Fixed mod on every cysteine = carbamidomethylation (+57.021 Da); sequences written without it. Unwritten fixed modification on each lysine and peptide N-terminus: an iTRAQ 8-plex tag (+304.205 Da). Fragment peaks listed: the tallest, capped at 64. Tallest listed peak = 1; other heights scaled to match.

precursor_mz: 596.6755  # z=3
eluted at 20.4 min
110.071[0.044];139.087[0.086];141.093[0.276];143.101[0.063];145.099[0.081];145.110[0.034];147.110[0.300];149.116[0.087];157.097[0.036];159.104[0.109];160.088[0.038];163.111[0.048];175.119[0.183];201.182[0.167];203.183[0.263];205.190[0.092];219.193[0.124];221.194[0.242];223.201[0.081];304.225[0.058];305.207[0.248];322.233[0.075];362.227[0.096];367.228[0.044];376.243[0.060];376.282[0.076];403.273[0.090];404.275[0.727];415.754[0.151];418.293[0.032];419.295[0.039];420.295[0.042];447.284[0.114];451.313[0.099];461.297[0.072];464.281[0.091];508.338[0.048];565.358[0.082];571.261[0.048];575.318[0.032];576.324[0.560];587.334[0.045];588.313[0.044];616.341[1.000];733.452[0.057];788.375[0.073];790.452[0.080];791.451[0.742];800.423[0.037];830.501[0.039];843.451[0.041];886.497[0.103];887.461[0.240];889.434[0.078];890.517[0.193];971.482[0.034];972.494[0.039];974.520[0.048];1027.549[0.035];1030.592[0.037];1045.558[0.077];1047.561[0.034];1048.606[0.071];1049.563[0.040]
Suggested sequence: AAPESTPPPQGK
Probability correct: 0.85
Mods: only the fixed ones | Calculated mass: 1787.0039 Da | Precursor error: +0.4 ppm | Explained intensity: 9% | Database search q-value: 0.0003 | Species: Penaeus vannamei | Precursor neutral mass: 1787.005 Da
Interpreted peaks: y1+ = 451.313, y2+ = 508.338, y4+ = 733.452, y4++ = 367.228, y5+ = 830.501, y5++ = 415.754, y6++ = 464.281, b1+ = 376.243, b2+ = 447.284, b6-H2O+ = 843.451, a2+ = 419.295

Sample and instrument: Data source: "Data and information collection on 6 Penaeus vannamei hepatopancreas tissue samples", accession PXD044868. This sample is of Penaeus vannamei origin. Digestion: trypsin. Run on Q Exactive HF.